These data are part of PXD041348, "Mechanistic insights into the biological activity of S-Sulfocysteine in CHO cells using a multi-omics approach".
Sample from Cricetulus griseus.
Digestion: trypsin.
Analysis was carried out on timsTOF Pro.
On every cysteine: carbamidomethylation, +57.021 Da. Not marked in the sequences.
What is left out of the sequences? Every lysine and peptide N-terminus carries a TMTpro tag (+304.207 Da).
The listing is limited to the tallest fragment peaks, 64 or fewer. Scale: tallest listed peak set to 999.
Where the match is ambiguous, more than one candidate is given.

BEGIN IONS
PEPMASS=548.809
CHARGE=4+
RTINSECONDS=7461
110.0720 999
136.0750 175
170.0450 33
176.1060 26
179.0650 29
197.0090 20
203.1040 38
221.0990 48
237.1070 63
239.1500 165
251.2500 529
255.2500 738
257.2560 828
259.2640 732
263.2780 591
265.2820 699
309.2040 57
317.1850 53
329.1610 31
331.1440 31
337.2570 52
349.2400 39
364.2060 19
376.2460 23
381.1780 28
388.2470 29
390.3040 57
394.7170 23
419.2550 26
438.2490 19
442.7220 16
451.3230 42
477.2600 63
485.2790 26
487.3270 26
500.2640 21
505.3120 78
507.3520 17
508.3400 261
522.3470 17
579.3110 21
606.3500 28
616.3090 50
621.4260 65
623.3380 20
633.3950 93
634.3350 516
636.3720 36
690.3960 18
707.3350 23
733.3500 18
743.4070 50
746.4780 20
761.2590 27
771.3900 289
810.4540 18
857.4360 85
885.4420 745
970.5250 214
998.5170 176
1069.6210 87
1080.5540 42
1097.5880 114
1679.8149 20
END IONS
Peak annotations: {"y1 +K": 451.3230, "y2 +G": 508.3400, "y3 +I": 621.4260, "b1 +A": 376.2460, "b3 +EE": 634.3350, "b4 +H": 771.3900, "b5 +N": 885.4420, "b6 +I": 998.5170, "b7 +V": 1097.5880, "b7-NH3": 1080.5540, "a3": 606.3500, "a5": 857.4360, "a6": 970.5250, "immonium H": 110.0720}
Top hit: AEEHNIVFMPVIGK
Conf.: strong, 90%
PTMs: only the fixed ones
Monoisotopic mass: 2191.2320 Da
Backbone bonds with an ion: 9 of 13
Protein match: Tuftelin-interacting protein 11 (Tfip11, G3HTC0)
Protein positions: 781-794
Taxon: Cricetulus griseus
Precursor neutral mass: 2191.207 Da
Order not fixed by the main ion series: F8-V11